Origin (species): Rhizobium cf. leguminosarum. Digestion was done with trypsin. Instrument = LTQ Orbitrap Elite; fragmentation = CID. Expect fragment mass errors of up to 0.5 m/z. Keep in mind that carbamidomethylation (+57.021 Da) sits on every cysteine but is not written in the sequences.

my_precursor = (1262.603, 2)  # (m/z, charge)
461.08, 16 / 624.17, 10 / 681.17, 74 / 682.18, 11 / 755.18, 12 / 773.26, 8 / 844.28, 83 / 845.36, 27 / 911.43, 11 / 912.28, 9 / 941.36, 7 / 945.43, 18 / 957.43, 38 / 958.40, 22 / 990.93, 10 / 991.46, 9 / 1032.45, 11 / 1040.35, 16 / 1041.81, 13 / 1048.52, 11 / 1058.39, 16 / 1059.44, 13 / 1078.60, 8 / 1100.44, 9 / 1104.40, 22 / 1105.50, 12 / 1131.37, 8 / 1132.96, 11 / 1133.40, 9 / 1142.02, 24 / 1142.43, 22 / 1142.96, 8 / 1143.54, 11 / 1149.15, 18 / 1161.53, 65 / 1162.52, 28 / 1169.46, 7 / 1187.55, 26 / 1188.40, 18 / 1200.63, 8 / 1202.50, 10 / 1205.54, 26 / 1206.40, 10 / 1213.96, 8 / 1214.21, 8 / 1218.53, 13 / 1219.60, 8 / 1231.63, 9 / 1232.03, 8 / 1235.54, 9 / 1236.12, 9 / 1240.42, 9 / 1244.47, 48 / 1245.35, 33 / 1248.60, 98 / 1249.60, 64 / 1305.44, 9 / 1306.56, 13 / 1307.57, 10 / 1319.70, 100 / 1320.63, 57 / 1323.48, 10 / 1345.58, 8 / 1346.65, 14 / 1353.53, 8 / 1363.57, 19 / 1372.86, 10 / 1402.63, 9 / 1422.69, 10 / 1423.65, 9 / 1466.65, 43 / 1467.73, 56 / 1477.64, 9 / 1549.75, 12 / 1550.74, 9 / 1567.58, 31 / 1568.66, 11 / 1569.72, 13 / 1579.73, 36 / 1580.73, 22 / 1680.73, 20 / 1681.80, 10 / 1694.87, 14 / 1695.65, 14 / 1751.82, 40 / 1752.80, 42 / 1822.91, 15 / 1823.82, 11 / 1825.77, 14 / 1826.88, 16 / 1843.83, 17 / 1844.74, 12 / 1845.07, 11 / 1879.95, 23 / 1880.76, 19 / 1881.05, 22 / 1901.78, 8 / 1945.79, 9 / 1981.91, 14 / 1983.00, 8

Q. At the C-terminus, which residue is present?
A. Arginine, symbol R.

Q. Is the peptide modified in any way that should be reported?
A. Modifications to report: none.

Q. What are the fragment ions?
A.
y4	461.08
y5 +Y	624.17
y6 +G	681.17
y7 +Y	844.28
y8 +L	957.43
y9 +F	1104.40
y10 +G	1161.53
y11 +S	1248.60
y12 +A	1319.70
y13 +F	1466.65
y14 +L	1579.73
y15 +D	1694.87
y16 +G	1751.82
y17 +A	1822.91
y18 +G	1879.95
y19^2 +T	990.93
b8	773.26
b10 +GD	945.43
b11 +L	1058.39
b12 +F	1205.54
b14 +AS	1363.57
b16 +GF	1567.58
b17 +L	1680.73
b18 +Y	1843.83
b11-H2O	1040.35
b12-H2O	1187.55
b14-H2O	1345.58
b15-H2O	1402.63
b16-H2O	1549.75
b18-H2O	1825.77
y6 isotope	682.18
y7 isotope	845.36
y8 isotope	958.40
b11 isotope	1059.44
y9 isotope	1105.50
y10 isotope	1162.52
b12-H2O isotope	1188.40
b12 isotope	1206.40
y11 isotope	1249.60
y12 isotope	1320.63
b16-H2O isotope	1550.74
b16 isotope	1568.66
y14 isotope	1580.73
b17 isotope	1681.80
y16 isotope	1752.80
y17 isotope	1823.82
b18-H2O isotope	1826.88
b18 isotope	1844.74
y18 isotope	1880.76

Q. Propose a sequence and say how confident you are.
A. EVVDTTGAGDLFASGFLYGYTQGR
Estimated confidence: secure, 99%

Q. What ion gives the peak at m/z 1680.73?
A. m/z 1680.73 represents b17, namely the first 17 residues (EVVDTTGAGDLFASGFL), charge 1+.